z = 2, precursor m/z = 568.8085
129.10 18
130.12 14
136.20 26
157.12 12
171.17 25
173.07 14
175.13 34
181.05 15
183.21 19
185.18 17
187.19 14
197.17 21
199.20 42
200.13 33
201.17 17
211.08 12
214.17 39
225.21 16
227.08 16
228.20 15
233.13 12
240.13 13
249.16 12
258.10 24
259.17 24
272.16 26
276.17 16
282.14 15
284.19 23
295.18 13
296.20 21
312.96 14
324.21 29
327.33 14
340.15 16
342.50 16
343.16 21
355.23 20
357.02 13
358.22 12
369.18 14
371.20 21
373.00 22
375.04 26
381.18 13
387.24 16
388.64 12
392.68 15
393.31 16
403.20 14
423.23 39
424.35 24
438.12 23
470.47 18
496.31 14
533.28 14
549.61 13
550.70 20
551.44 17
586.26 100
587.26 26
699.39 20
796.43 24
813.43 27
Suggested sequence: (-nh3)-QLVNIYFTR - 0.99
Calculated mass: 1135.6026 Da
Bonds covered: 7 of 8
From protein: E3 ubiquitin-protein ligase HACE1 (Hace1, Q3U0D9)
Protein positions: 656-664
Species: Mus musculus
Interpreted peaks: y1 (175.13), y2 (276.17), y3 (423.23), y4 (586.26), y5 (699.39), y6 (813.43), b2 (225.21), b3 (324.21), y1-H2O (157.12), y2-NH3 (259.17), y6-NH3 (796.43), b5-H2O (533.28), a2 (197.17), a3 (296.20), Imm-Y (136.20), y4 M+1 (587.26)

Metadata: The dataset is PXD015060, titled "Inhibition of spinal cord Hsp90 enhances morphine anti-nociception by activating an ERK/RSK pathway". The sample was sourced from Mus musculus. Conditions of this sample: material: spinal cord lysate; extract: SDS-PAGE gel slice, in-gel trypsin digest. Which instrument? Orbitrap Fusion Lumos. Fragment m/z values are accurate only to about 0.5.